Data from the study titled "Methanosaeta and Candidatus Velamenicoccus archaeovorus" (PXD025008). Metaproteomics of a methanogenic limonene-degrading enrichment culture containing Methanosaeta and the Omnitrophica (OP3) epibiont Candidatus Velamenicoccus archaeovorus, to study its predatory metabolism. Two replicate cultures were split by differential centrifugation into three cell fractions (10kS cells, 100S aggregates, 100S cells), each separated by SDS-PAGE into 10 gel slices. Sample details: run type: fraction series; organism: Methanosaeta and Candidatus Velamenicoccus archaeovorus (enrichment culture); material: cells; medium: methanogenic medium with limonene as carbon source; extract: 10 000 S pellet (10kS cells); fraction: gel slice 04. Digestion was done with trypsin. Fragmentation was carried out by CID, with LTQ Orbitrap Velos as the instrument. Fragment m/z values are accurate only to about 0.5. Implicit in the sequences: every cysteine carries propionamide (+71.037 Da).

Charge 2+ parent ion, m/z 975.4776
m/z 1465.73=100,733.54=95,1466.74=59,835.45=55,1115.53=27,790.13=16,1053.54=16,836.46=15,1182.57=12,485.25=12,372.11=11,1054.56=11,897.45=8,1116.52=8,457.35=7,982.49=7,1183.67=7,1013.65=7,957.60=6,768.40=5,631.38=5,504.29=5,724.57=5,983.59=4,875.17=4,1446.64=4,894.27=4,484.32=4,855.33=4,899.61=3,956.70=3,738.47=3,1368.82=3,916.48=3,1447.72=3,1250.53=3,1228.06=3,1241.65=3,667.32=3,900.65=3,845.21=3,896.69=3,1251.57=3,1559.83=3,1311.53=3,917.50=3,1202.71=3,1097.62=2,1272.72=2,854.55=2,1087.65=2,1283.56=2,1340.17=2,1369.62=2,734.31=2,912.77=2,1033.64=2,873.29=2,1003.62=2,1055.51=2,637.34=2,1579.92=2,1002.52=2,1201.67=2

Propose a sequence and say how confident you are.
LEEIPGEEAFPAYLESR
Posterior probability: 99%

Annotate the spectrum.
372.11 (b3); 457.35 (a4); 485.25 (b4); 504.29 (y4); 667.32 (y5); 733.54 (y13(2+)); 738.47 (y6); 768.40 (b7); 790.13 (y14(2+)); 835.45 (y7); 836.46 (y7 13C); 854.55 (y15(2+)); 897.45 (b8); 982.49 (y8); 983.59 (y8 13C); 1053.54 (y9); 1054.56 (y9 13C); 1097.62 (b10-H2O); 1115.53 (b10); 1116.52 (b10 13C); 1182.57 (y10); 1183.67 (y10 13C); 1283.56 (b12); 1446.64 (b13); 1465.73 (y13); 1466.74 (y13 13C); 1559.83 (b14)

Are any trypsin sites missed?
No.

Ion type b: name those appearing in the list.
b3, b4, b7, b8, b10, b12, b13 and b14.

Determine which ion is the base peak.
m/z 1465.73 corresponds to y13, i.e. the last 13 residues (PGEEAFPAYLESR), charge 1+.